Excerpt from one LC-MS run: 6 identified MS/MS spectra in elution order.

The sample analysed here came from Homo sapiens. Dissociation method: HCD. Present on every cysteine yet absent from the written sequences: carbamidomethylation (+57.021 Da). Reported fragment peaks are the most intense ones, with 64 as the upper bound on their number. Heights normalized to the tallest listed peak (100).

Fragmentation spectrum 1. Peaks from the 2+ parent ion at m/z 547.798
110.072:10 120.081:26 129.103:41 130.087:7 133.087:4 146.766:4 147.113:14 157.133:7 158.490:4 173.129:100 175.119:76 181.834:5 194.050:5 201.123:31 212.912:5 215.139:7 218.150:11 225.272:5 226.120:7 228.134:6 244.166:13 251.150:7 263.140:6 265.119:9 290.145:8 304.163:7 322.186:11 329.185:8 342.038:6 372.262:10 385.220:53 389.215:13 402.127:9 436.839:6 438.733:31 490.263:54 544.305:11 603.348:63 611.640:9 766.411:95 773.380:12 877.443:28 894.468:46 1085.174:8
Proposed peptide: SLQYLTVDR
Assignment confidence: near certain, 99%
Molecular formula: C48H79N13O16
Backbone bonds with an ion: 7 of 8
Measured neutral mass: 1093.581 Da
Peak labels:
- a2, 173.13
- y1, 175.12
- b2, 201.12
- internal LT, 215.14
- y2, 290.15
- b3, 329.19
- y3, 389.22
- y7-H2O++, 438.73
- y4, 490.26
- y5, 603.35
- y6, 766.41
- y7-NH3, 877.44
- y7, 894.47

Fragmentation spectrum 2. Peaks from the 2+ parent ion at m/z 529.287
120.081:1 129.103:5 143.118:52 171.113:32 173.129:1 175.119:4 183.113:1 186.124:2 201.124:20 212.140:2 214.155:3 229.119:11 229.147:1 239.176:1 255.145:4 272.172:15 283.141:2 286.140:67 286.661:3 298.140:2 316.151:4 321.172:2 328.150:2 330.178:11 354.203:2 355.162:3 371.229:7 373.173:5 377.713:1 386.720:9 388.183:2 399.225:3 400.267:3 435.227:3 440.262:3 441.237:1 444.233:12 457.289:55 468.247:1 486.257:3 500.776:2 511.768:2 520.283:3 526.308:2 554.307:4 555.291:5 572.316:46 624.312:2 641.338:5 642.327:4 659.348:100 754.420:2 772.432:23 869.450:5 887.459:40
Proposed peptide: GLDLSN[Deamidated]GKPR
Assignment confidence: near certain, 99%
Molecular formula: C44H76N14O16
Backbone bonds with an ion: 9 of 9
Measured neutral mass: 1056.559 Da
Peak labels:
- a2, 143.12
- b2, 171.11
- internal LS-CO, 173.13
- y1, 175.12
- internal LS-H2O, 183.11
- internal GK, 186.12
- internal LS, 201.12
- internal LD, 229.12
- y2-NH3, 255.15
- y2, 272.17
- b3, 286.14
- y5++, 286.66
- internal DLS-H2O, 298.14
- internal DLS, 316.15
- y6-H2O++, 321.17
- y6++, 330.18
- a4, 371.23
- internal LSN[Deamidated]G, 373.17
- y7-H2O++, 377.71
- y7++, 386.72
- internal SN[Deamidated]GK, 388.18
- b4, 399.23
- y3, 400.27
- y8-H2O++, 435.23
- y4-NH3, 440.26
- y8++, 444.23
- y4, 457.29
- b5-H2O, 468.25
- b5, 486.26
- y9++, 500.78
- precursor-H2O++, 520.28
- y5-NH3, 555.29
- y5, 572.32
- y6-H2O, 641.34
- y6-NH3, 642.33
- y6, 659.35
- y7-H2O, 754.42
- y7, 772.43
- y8-H2O, 869.45
- y8, 887.46

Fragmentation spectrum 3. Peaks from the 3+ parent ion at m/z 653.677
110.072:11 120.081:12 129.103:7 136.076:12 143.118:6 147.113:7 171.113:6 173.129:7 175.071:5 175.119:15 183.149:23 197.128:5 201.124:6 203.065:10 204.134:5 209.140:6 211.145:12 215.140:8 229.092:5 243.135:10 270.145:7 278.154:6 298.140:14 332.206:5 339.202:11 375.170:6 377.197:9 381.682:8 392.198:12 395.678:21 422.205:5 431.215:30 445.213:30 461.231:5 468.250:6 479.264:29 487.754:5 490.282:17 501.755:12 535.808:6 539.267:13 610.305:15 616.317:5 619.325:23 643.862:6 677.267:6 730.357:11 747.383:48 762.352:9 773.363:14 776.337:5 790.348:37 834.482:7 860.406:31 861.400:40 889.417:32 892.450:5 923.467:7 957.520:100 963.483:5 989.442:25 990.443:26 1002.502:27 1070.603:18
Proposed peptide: IGTEHDHVLPLQELAMR
Assignment confidence: near certain, 99%
Molecular formula: C85H139N25O26S
Backbone bonds with an ion: 10 of 16
Measured neutral mass: 1958.009 Da
Peak labels:
- Imm-H, 110.07
- a2, 143.12
- b2, 171.11
- y1, 175.12
- internal LP-CO, 183.15
- internal LP, 211.15
- internal EL-CO, 215.14
- internal EL, 243.14
- internal PLQ, 339.20
- y3, 377.20
- b7++, 395.68
- b8++, 445.21
- y8++, 479.26
- y4, 490.28
- b9++, 501.76
- y9++, 535.81
- y5, 619.33
- y6-NH3, 730.36
- y6, 747.38
- a7, 762.35
- b7, 790.35
- b8, 889.42
- y16++, 923.47
- y8, 957.52
- b9, 1002.50
- y9, 1070.60

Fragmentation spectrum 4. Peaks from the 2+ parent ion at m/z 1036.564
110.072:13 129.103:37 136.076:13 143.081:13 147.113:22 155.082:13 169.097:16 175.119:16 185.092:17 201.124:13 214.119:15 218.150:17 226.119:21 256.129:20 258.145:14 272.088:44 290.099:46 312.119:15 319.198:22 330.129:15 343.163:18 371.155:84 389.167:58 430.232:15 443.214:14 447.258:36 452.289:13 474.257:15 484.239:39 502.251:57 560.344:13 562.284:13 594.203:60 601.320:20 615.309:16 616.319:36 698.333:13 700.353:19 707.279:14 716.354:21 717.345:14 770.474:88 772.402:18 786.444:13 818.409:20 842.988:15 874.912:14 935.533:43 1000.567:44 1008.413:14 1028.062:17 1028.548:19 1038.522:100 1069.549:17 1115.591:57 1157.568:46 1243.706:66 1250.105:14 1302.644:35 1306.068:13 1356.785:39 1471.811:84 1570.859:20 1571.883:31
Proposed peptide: SDSVLVDIKDTEPLIQTAK
Assignment confidence: near certain, 99%
Molecular formula: C90H154N22O33
Backbone bonds with an ion: 16 of 18
Measured neutral mass: 2071.113 Da
Peak labels:
- y1-H2O, 129.10
- y1, 147.11
- y2-NH3, 201.12
- y2, 218.15
- b3-H2O, 272.09
- b3, 290.10
- y3, 319.20
- b4-H2O, 371.16
- b4, 389.17
- y4-NH3, 430.23
- y4, 447.26
- internal PLIQ, 452.29
- a5, 474.26
- b5-H2O, 484.24
- b5, 502.25
- y5, 560.34
- b6, 601.32
- b7-H2O, 698.33
- b13++, 700.35
- b7, 716.35
- y7, 770.47
- y17++, 935.53
- y9, 1000.57
- precursor-NH3++, 1028.06
- y10, 1115.59
- y11, 1243.71
- b12, 1302.64
- y12, 1356.79
- y13, 1471.81
- y14, 1570.86

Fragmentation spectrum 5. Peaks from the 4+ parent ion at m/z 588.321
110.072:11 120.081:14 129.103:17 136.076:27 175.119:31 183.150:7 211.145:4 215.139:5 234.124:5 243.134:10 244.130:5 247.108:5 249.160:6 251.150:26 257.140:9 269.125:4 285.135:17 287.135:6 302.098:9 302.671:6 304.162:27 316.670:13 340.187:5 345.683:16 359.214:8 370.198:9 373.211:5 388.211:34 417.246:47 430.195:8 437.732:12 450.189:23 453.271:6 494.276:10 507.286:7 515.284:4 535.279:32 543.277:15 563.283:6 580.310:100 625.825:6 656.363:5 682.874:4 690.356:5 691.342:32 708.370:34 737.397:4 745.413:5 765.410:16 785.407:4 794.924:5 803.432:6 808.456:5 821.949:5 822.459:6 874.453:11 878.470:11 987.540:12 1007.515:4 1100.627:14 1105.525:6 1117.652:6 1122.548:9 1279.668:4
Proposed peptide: LHHFPLELLKDEGLQYLER
Assignment confidence: near certain, 99%
Molecular formula: C109H168N28O30
Backbone bonds with an ion: 17 of 18
Measured neutral mass: 2349.255 Da
Peak labels:
- Imm-H, 110.07
- Imm-F, 120.08
- Imm-Y, 136.08
- y1, 175.12
- internal PL-CO, 183.15
- internal PL, 211.15
- internal LE-CO, 215.14
- internal LE, 243.13
- internal KD, 244.13
- b2, 251.15
- internal HF-CO, 257.14
- internal HF, 285.14
- y2-NH3, 287.14
- internal DEG, 302.10
- y2, 304.16
- b5++, 316.67
- internal PLE, 340.19
- y5-H2O++, 345.68
- b3-H2O, 370.20
- b6++, 373.21
- b3, 388.21
- y3, 417.25
- internal KDEG, 430.20
- b7++, 437.73
- internal PLEL, 453.27
- b8++, 494.28
- a4, 507.29
- b4, 535.28
- y4-NH3, 563.28
- y4, 580.31
- y10++, 625.83
- y5-H2O, 690.36
- y5-NH3, 691.34
- y5, 708.37
- b6, 745.41
- b13++, 765.41
- y13-NH3++, 794.92
- y13++, 803.43
- b14++, 821.95
- b7, 874.45
- y7, 878.47
- b8, 987.54
- y8, 1007.52
- b9, 1100.63
- y9-NH3, 1105.53
- y9, 1122.55

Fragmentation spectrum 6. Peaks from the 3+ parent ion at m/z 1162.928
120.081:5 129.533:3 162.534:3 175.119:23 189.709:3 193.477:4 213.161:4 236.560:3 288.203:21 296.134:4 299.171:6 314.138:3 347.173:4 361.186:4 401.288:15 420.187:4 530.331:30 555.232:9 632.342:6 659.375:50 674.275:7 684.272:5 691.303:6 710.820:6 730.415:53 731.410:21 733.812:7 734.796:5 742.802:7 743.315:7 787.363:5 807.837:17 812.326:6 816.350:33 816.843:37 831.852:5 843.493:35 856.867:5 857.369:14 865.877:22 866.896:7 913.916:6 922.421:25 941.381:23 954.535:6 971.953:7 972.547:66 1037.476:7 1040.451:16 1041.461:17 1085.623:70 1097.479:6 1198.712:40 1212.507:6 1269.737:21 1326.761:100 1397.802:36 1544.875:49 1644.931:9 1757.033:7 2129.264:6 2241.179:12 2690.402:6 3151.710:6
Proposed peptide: ASHMQEQEVGDGTNFVLVFAGALLELAEELLR
Assignment confidence: near certain, 99%
Molecular formula: C154H244N40O50S
Backbone bonds with an ion: 26 of 31
Measured neutral mass: 3485.762 Da
Peak labels:
- Imm-F, 120.08
- y1, 175.12
- internal VL, 213.16
- y2, 288.20
- b3, 296.13
- internal FAGA, 347.17
- internal NFV, 361.19
- y3, 401.29
- internal GTNF, 420.19
- y4, 530.33
- b5, 555.23
- y5, 659.38
- b6, 684.27
- y6, 730.42
- b14-H2O++, 733.81
- b14++, 742.80
- b15-NH3++, 807.84
- b7, 812.33
- b15++, 816.35
- y7, 843.49
- b16-H2O++, 856.87
- b16-NH3++, 857.37
- b16++, 865.88
- b17-NH3++, 913.92
- b17++, 922.42
- b8, 941.38
- y8-H2O, 954.54
- b18++, 971.95
- y8, 972.55
- b9, 1040.45
- b9 M+1, 1041.46
- y9, 1085.62
- b10, 1097.48
- y10, 1198.71
- b11, 1212.51
- y11, 1269.74
- y12, 1326.76
- y13, 1397.80
- y14, 1544.88
- y16, 1757.03